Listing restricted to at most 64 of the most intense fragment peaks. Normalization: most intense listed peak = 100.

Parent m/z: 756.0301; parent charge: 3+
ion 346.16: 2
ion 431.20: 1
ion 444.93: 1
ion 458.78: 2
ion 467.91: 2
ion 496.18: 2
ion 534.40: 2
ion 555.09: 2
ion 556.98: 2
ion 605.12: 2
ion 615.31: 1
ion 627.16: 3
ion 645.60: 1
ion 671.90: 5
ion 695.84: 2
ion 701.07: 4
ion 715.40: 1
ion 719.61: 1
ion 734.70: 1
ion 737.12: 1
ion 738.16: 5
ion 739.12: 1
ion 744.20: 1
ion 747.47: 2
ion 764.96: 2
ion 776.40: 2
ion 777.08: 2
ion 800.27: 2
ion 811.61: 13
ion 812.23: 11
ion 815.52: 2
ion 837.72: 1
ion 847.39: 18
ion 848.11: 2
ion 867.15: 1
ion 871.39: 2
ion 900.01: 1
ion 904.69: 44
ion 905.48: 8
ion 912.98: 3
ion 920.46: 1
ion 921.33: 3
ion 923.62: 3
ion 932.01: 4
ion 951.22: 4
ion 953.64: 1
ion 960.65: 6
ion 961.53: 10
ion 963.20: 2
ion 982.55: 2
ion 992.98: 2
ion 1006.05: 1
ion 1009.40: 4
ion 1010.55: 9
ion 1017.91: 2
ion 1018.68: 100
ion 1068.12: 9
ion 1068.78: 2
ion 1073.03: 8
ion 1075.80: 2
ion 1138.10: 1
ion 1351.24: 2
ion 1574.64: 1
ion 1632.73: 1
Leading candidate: MVDLNAADVEAAMRM[+15.9949]VEGTAR, probability 80%; MVDLNAADVEAAM[+15.9949]RMVEGTAR, probability 20%
The fragments leave the site open.
Source protein: Large ribosomal subunit protein uL11 (rplK, A0A2T5IJA7)
Position in protein: 113-133
Observed mass: 2265.068 Da
Assignments (best match): {"y15(2+)": 811.61, "y16(2+)": 847.39, "y17(2+)": 904.69, "y19(2+)": 1018.68, "y20(2+)": 1068.12, "b3": 346.16, "b17(2+)": 932.01, "b18(2+)": 960.65, "y19-H2O(2+)": 1009.40, "b6-NH3": 627.16}

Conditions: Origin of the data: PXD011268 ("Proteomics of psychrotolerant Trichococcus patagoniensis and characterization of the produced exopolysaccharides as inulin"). The sample originates from Trichococcus patagoniensis. The sample: strain: DSM 18806T; material: cells; treatment: growth at 0 °C; extract: French press lysate, in-gel tryptic digest; fraction: gel slice d. Protease for the digest: trypsin. The measurements used LTQ Orbitrap as the mass spectrometer and CID for fragmentation. Fragment m/z values are accurate only to about 0.5.